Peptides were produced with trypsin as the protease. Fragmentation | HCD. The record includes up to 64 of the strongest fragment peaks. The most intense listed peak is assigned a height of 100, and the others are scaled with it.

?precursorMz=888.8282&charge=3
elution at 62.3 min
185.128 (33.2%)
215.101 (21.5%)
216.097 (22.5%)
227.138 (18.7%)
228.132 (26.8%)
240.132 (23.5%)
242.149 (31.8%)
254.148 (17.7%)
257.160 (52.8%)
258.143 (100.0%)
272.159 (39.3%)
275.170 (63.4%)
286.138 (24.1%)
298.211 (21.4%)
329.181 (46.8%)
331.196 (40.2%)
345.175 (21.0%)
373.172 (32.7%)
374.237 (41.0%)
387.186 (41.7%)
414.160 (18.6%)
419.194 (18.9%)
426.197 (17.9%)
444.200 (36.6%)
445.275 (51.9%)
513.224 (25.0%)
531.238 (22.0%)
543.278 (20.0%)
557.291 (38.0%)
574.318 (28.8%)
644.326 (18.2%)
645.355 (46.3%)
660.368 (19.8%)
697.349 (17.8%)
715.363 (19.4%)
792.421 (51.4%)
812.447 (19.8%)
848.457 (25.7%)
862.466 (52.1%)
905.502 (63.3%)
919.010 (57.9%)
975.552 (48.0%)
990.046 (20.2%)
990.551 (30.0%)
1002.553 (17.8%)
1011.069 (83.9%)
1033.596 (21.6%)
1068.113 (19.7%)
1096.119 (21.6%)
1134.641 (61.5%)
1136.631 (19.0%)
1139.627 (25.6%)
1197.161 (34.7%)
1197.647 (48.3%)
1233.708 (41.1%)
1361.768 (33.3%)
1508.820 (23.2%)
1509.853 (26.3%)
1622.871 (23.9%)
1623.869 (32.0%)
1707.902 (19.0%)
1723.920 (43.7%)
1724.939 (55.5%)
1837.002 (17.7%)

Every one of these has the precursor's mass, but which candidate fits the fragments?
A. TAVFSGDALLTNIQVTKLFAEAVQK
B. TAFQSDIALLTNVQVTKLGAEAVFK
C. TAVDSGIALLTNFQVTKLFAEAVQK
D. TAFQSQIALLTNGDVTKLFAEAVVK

C
How many b and y ions does each candidate match? 13 for A, 1 for B, 27 for C and 0 for D.

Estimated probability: 0.99
Peak labels:
internal IA	185.128
internal VD	215.101
internal TN	216.097
internal QV	228.132
internal GIA	242.149
b3-H2O	254.148
y2-H2O	257.160
y2-NH3	258.143
b3	272.159
y2	275.170
internal AVD	286.138
internal IAL	298.211
internal LTN	329.181
internal AVDS	373.172
y3	374.237
b4	387.186
y4	445.275
b6-H2O	513.224
b6	531.238
y5-NH3	557.291
y5	574.318
b7	644.326
y6	645.355
b8-H2O	697.349
b8	715.363
y7	792.421
y15²⁺	862.466
y8	905.502
y16²⁺	919.010
y17²⁺	975.552
y18-NH3²⁺	1002.553
y18²⁺	1011.069
y9	1033.596
y20²⁺	1096.119
y10	1134.641
y21²⁺	1139.627
y22²⁺	1197.161
y11	1233.708
y12	1361.768
y13	1508.820
y14	1622.871
y14+i	1623.869
y15	1723.920
y16	1837.002